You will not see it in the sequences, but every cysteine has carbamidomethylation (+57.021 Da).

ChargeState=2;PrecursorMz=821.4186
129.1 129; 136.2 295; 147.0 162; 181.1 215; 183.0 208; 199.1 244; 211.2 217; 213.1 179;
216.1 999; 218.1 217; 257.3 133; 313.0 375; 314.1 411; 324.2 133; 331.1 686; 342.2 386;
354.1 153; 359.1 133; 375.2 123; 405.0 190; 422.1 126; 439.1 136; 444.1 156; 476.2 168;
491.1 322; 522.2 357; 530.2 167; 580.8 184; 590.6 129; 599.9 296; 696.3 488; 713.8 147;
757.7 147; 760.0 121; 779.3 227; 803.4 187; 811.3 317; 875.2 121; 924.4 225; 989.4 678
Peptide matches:
1. NTDLPLLDM[+15.9949]HTVTR (firm)
Elemental formula: C69H116N20O24S
Calculated monoisotopic mass: 1640.8192 Da
Matched intensity: 36%
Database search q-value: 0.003
Measured neutral mass: 1640.823 Da
Order taken from the database: N1-T2, P5-L7, D8-H10, V12-R14
Ion assignments:
129.1 129 "none"; 136.2 295 "none"; 147.0 162 "none"; 181.1 215 "none"; 183.0 208 "none"; 199.1 244 "b2-NH3"; 211.2 217 "none"; 213.1 179 "none";
216.1 999 "b2"; 218.1 217 "none"; 257.3 133 "none"; 313.0 375 "b3-H2O"; 314.1 411 "b3-NH3"; 324.2 133 "none"; 331.1 686 "b3"; 342.2 386 "none";
354.1 153 "none"; 359.1 133 "none"; 375.2 123 "y3"; 405.0 190 "none"; 422.1 126 "none"; 439.1 136 "none"; 444.1 156 "b4"; 476.2 168 "y4";
491.1 322 "none"; 522.2 357 "none"; 530.2 167 "none"; 580.8 184 "none"; 590.6 129 "none"; 599.9 296 "y10^2"; 696.3 488 "none"; 713.8 147 "y12^2";
757.7 147 "none"; 760.0 121 "none"; 779.3 227 "none"; 803.4 187 "none"; 811.3 317 "none"; 875.2 121 "y7"; 924.4 225 "none"; 989.4 678 "none"

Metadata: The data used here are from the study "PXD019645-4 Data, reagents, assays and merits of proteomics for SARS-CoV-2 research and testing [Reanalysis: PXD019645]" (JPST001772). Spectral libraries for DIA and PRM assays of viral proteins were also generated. Protein digestion was performed with trypsin. Source instrument: Orbitrap Fusion Lumos. Fragments were measured at unit resolution, so match them within 0.5 m/z.